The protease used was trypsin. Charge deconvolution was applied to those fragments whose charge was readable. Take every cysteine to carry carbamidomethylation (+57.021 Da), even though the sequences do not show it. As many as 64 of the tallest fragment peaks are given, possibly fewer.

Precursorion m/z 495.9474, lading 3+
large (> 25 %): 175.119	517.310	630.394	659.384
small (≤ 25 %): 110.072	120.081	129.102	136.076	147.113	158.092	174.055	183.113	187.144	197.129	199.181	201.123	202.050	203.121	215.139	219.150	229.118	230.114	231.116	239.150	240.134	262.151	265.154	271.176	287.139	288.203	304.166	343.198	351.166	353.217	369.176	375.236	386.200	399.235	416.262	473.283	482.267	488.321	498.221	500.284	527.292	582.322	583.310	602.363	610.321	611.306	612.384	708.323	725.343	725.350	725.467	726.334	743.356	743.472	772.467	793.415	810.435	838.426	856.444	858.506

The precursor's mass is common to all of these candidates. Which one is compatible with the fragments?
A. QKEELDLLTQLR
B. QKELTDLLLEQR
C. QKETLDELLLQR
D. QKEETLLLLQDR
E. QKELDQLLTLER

A.

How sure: 99%
Identified fragments: y4 = 517.310; y5 = 630.394; y1 = 175.119; y3 = 416.262; b7-H2O = 838.426; y5-H2O = 612.384; b2-H2O(2+) = 120.081; b6-NH3 = 726.334; y6 = 743.472; y2 = 288.203; TQ internal = 230.114; b6-H2O = 725.350; b2-NH3 = 240.134; y2-NH3 = 271.176; b6 = 743.356; LD-CO internal = 201.123; b2-H2O = 239.150; b4-NH3 = 498.221; LD internal = 229.118; y1-NH3 = 158.092; y3-NH3 = 399.235; y7 = 858.506; b5-NH3 = 611.306; LT internal = 215.139; y6-H2O = 725.467; b3-NH3 = 369.176; b3 = 386.200; LT-CO internal = 187.144; y4-NH3 = 500.284; LT-H2O internal = 197.129; b7 = 856.444; LTQ internal = 343.198; b5-H2O = 610.321